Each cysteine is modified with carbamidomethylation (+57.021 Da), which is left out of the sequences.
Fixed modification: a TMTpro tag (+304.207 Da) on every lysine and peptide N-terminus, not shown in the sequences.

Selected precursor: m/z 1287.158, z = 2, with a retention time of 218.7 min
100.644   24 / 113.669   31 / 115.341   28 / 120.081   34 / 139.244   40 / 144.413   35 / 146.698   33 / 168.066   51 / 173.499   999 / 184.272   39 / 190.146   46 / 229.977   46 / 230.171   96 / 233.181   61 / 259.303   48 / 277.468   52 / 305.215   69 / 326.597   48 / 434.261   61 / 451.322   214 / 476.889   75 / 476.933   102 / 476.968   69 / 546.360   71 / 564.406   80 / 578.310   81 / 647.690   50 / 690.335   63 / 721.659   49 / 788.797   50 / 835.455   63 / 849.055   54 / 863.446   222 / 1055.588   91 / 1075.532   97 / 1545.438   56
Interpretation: ESGVGEPDWSGAEAGEFLK
Probability correct: 0.90
Formula: C102[13C]14H175N23[15N]4O38
Matched intensity: 28%
Backbone bonds with an ion: 6 of 18
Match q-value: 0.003
Protein match: 182 kDa tankyrase-1-binding protein (Tnks1bp1, P58871)
Taxon: Mus musculus
Peak assignments: {"b6+": 863.45, "y1+": 451.32, "b8+": 1075.53, "b3+": 578.31, "y2+": 564.41, "whole tag": 305.22, "a6+": 835.46, "b1+": 434.26, "immonium F": 120.08}

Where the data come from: The sample was obtained from Mus musculus. The protease used was trypsin. Measured on Orbitrap Fusion (HCD).